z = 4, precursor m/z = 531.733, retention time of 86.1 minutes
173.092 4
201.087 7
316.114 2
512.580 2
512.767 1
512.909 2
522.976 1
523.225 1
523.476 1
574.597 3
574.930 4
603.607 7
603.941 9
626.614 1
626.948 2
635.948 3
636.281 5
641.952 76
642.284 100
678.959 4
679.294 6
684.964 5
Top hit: unidentified
Observed mass: 2122.903 Da

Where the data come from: The sample derives from Mus musculus. Sample conditions: run type: fraction series; strain: C57BL/6; material: hippocampus; extract: synaptosome fraction; treatment: DSSO cross-linking; fraction: SCX fraction 18. Protease: trypsin. Mass spectrometer LTQ Orbitrap Elite, fragmentation CID.